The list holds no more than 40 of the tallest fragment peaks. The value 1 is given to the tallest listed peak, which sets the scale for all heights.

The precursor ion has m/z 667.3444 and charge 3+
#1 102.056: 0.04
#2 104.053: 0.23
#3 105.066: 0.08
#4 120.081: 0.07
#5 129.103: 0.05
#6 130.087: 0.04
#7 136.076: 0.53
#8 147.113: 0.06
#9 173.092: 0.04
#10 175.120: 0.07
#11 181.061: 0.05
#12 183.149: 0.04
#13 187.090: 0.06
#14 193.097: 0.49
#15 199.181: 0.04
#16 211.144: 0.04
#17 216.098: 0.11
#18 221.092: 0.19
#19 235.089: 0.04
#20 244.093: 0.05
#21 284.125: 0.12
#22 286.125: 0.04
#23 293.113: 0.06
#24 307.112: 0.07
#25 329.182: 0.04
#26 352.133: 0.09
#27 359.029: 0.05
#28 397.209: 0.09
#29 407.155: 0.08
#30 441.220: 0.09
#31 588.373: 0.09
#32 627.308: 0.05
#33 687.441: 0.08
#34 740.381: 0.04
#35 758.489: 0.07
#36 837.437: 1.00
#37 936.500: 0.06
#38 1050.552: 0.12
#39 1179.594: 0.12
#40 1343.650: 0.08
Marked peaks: y1 +K 147.11 | y5 588.37 | y6 +V 687.44 | b2 +SQ 216.10 | y1-H2O 129.10 | y1-NH3 130.09 | Imm-E 102.06
Suggested sequence: SQPDALIESDDAAVTQVIK - 90%
Calculated mass: 1999.0110 Da | Precursor mass error: +0.2 ppm | Backbone bonds with an ion: 4 of 18 | From protein: 5-oxoprolinase subunit A (pxpA, P42963) | Species: Bacillus subtilis | Neutral mass: 1999.011 Da | Order not fixed by the main ion series: S1-Q2, P3-A13, T15-I18

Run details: Organism: Bacillus subtilis subsp. subtilis str. 168. Experimental condition: strain: 168. The peptides come from proteins digested with trypsin. Instrument: Q Exactive.